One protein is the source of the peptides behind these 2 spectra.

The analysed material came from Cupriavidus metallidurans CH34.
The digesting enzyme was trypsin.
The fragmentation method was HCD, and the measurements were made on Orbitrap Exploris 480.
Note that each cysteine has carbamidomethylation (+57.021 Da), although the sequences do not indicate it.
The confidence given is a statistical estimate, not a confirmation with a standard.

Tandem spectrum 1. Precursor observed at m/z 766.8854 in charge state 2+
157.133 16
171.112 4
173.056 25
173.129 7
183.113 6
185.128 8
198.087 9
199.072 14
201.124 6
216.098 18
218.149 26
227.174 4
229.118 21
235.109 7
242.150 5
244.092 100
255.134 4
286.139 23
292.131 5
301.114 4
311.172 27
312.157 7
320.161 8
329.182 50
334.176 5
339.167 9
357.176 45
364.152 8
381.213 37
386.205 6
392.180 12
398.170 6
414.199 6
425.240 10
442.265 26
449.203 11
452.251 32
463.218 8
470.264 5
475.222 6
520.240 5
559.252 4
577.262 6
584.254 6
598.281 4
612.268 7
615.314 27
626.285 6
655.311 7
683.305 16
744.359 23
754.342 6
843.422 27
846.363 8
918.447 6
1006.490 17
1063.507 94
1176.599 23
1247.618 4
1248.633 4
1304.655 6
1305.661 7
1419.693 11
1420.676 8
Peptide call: LN[+0.9840]GAIGYVEYAYAK
Chance of being right: 98%
Annotation: 157.133 = internal AI-CO, 171.112 = internal IG, 173.056 = internal N[+0.9840]G, 185.128 = internal AI, 201.124 = a2, 218.149 = y2, 229.118 = b2, 235.109 = internal YA, 242.150 = internal GAI, 244.092 = internal N[+0.9840]GA, 286.139 = b3, 320.161 = internal GYV, 329.182 = a4, 334.176 = internal IGY, 339.167 = b4-H2O, 357.176 = b4, 364.152 = internal EYA, 381.213 = y3, 392.180 = internal YVE, 398.170 = internal YAY, 442.265 = a5, 449.203 = internal GYVE, 452.251 = y4, 463.218 = internal VEYA, 470.264 = b5, 598.281 = y5-NH3, 615.314 = y5, 744.359 = y6, 843.422 = y7, 918.447 = b9, 1006.490 = y8, 1063.507 = y9, 1176.599 = y10, 1247.618 = y11, 1304.655 = y12, 1305.661 = y12 isotope, 1419.693 = y13

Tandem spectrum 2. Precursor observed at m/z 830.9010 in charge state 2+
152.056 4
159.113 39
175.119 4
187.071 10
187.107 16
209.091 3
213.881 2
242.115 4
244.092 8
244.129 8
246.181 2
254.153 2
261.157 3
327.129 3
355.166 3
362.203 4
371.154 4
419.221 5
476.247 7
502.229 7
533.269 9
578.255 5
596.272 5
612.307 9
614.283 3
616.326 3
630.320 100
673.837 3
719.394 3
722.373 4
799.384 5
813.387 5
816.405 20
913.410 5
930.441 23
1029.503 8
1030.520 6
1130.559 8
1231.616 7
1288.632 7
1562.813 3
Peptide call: SVGEGTTVNWPGGGTGGK
Chance of being right: 99%
Annotation: 159.113 = a2, 187.071 = internal GE, 187.107 = b2, 244.092 = internal GEG, 244.129 = b3, 261.157 = y3, 355.166 = b4-H2O, 362.203 = y4, 419.221 = y5, 476.247 = y6, 533.269 = y7, 612.307 = y8-H2O, 614.283 = b7-H2O, 630.320 = y8, 799.384 = y9-NH3, 816.405 = y9, 913.410 = y10-NH3, 930.441 = y10, 1029.503 = y11, 1130.559 = y12, 1231.616 = y13, 1288.632 = y14

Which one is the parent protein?
Phosphate-binding protein PstS (pstS, Q1LLB2).

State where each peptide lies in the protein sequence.
SVGEGTTVNWPGGGTGGK (180-197), LNGAIGYVEYAYAK (209-222).

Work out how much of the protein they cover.
Covered: 32 of 343 residues = 9%.